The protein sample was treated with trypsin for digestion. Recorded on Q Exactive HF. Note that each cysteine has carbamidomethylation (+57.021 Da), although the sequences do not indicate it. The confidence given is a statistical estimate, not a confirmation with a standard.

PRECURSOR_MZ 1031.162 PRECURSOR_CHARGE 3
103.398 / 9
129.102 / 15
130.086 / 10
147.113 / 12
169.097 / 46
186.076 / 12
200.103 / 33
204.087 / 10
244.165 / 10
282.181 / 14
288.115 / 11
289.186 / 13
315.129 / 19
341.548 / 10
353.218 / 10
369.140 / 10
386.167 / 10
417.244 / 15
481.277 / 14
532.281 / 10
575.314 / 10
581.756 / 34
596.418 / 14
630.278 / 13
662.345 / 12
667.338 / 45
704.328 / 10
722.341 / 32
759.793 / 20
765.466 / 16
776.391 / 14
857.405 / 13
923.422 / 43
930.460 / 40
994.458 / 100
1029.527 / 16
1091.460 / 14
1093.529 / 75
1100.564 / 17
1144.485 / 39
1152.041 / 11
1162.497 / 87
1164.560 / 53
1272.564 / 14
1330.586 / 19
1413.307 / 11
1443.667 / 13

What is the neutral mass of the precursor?
The calculation (m/z − 1.00728) × 3 returns 3090.464 Da.

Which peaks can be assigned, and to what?
y1 at 147.11; y3 at 289.19; y4 at 417.24; y6 at 575.31; y7 at 662.35; y8 at 776.39; y9 at 923.42; y10 at 994.46; y11 at 1093.53; y12 at 1164.56; b5 at 532.28; b7 at 704.33; b11 at 1091.46; b12 at 1162.50; b14 at 1330.59; b15 at 1443.67; y1-H2O at 129.10; y1-NH3 at 130.09; y10-CH4SO at 930.46; y11-CH4SO at 1029.53; y12-CH4SO at 1100.56; b12-H2O at 1144.49; internal AP at 169.10; internal AQ at 200.10; internal PAL at 282.18; internal QAD at 315.13; internal APAL at 353.22; internal AQAD at 386.17; internal PALAQ at 481.28

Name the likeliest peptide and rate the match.
LVAM(+15.99)TGDGTNDAPALAQADVAVAM(+15.99)NSGTQAAK (prob. 0.99)